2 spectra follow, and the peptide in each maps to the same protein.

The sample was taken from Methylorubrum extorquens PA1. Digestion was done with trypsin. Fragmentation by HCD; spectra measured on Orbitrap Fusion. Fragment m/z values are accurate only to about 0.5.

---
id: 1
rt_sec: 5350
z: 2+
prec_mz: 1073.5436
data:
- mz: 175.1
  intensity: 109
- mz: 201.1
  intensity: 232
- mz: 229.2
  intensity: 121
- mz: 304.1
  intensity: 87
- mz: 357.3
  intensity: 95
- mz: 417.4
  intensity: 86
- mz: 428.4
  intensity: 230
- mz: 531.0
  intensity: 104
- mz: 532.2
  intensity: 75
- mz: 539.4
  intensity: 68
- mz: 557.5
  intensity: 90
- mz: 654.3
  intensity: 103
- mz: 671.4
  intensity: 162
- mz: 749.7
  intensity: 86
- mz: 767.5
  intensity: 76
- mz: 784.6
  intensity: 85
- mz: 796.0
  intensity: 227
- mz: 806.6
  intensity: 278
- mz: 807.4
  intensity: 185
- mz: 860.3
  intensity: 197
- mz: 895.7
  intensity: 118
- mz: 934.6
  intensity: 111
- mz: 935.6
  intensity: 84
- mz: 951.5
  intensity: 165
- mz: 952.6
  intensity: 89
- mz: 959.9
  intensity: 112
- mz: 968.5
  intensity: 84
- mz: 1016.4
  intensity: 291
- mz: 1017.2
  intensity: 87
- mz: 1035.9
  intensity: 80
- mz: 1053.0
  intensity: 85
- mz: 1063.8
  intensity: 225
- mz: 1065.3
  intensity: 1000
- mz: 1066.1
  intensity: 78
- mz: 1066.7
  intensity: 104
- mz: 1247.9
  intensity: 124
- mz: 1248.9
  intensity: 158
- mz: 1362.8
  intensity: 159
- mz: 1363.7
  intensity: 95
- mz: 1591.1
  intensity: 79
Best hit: DLQAENLDALEKGFANLER 0.99
Explained peaks: 175.1 (y1), 417.4 (y3), 806.6 (y7), 934.6 (y8), 1063.8 (y9), 532.2 (y9^2), 1247.9 (y11), 1362.8 (y12), 860.3 (y15^2), 895.7 (y16^2), 959.9 (y17^2), 1016.4 (y18^2), 229.2 (b2), 357.3 (b3), 428.4 (b4), 557.5 (b5), 671.4 (b6), 784.6 (b7), 539.4 (b5-18), 654.3 (b6-17), 767.5 (b7-17), 201.1 (a2), 807.4 (y7 isotope), 935.6 (y8 isotope), 1363.7 (y12 isotope)

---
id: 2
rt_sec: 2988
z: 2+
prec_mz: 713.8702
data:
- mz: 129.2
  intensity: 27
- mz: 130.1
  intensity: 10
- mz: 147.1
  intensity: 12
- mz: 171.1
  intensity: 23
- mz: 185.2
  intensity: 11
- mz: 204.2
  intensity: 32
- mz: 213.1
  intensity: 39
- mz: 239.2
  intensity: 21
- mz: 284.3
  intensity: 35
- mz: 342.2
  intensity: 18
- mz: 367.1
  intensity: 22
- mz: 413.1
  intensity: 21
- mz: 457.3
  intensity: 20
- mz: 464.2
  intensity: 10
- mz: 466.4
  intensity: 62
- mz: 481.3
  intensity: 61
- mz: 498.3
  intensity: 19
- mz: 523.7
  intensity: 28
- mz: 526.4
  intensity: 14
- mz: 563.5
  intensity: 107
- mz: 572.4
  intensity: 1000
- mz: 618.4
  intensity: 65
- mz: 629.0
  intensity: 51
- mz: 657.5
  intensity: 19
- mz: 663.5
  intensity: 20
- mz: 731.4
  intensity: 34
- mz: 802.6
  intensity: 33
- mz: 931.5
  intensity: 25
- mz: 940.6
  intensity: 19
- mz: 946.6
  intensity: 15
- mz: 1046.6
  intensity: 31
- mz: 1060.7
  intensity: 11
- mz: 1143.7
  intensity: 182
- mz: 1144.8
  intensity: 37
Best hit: LGIPDEALHNYGK 0.99
Explained peaks: 147.1 (y1), 204.2 (y2), 367.1 (y3), 481.3 (y4), 618.4 (y5), 731.4 (y6), 802.6 (y7), 931.5 (y8), 466.4 (y8^2), 1046.6 (y9), 523.7 (y9^2), 1143.7 (y10), 572.4 (y10^2), 629.0 (y11^2), 171.1 (b2), 284.3 (b3), 946.6 (b9), 1060.7 (b10), 129.2 (y1-18), 464.2 (y4-17), 563.5 (y10-18^2), 1144.8 (y10 isotope)

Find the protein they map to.
Formate--tetrahydrofolate ligase (fhs, A9VZT0).

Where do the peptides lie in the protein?
LGIPDEALHNYGK (23-35), DLQAENLDALEKGFANLER (344-362).

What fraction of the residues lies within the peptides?
The covered part amounts to 32 of 557 residues (6%).